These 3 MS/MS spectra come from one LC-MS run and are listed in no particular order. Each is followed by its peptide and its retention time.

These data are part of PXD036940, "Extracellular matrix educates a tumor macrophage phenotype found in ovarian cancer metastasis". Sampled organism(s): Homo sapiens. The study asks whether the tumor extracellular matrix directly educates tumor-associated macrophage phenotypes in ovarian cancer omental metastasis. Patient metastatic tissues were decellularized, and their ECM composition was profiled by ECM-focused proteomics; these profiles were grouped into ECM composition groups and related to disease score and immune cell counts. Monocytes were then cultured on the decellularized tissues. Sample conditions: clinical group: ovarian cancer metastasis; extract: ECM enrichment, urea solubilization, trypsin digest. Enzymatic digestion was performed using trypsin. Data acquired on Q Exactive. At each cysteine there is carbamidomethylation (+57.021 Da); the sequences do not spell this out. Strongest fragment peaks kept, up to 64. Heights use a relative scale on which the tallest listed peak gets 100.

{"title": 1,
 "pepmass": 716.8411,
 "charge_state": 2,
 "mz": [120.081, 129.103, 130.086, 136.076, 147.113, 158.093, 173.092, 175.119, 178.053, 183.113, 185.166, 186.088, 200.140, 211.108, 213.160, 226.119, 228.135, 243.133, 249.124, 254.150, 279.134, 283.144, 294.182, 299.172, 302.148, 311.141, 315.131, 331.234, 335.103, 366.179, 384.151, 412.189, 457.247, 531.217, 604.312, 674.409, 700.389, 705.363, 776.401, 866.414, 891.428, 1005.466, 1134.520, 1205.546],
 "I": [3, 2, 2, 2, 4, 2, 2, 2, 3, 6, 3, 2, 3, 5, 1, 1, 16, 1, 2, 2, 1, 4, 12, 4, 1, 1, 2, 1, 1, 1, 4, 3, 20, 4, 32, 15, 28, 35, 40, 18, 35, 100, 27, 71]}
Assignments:
147.113: y1+
294.182: y2+
457.247: y3+
604.312: y4+
705.363: y5+
776.401: y6+
891.428: y7+
1005.466: y8+
1134.520: y9+
1205.546: y10+
228.135: b2+
299.172: b3+
129.103: y1-H2O+
130.086: y1-NH3+
211.108: b2-NH3+
200.140: a2+
158.093: internal-NA-CO
173.092: internal-AT
186.088: internal-NA
249.124: internal-TF
283.144: internal-FY-CO
311.141: internal-FY
315.131: internal-NAE
412.189: internal-TFY
120.081: imm. F
136.076: imm. Y
Candidates, best first:
1. LNAENN(+0.98)ATFYFK (0.98)
Eluted at 73.8 min

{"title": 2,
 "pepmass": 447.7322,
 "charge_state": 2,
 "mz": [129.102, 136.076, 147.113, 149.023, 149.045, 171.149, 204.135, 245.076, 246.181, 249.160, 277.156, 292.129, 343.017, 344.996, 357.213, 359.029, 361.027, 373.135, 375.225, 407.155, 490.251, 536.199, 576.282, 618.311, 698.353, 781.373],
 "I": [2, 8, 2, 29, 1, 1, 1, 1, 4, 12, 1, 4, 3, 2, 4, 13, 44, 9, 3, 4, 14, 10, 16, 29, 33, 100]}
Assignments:
147.113: y1+
246.181: y2+
375.225: y3+
490.251: y4+
618.311: y5+
781.373: y6+
277.156: b2+
129.102: y1-H2O+
357.213: y3-H2O+
249.160: a2+
245.076: internal-DE
292.129: internal-YQ
373.135: internal-QDE
407.155: internal-YQD
536.199: internal-YQDE
136.076: imm. Y
Candidates, best first:
1. IYQDEVK (0.99)
Eluted at 29.1 min

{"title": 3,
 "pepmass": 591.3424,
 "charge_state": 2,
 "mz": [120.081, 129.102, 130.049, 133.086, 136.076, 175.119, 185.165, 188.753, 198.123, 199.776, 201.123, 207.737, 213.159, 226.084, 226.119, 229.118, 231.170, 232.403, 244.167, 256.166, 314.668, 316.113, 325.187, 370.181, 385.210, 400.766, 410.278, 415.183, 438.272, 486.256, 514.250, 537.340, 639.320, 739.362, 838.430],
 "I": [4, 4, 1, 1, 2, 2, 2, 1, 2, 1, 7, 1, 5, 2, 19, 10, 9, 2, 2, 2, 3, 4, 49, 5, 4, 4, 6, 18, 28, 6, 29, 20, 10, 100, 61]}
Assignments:
231.170: y2+
229.118: b2+
415.183: b4+
514.250: b5+
739.362: b7+
838.430: b8+
213.159: y2-H2O+
201.123: a2+
486.256: a5+
198.123: internal-PQ-CO
226.119: internal-PQ
316.113: internal-EEG
325.187: internal-VPQ
438.272: internal-PQVL
537.340: internal-PQVLV
Candidates, best first:
1. VEEGVPQVLVL (0.99)
Eluted at 109.1 min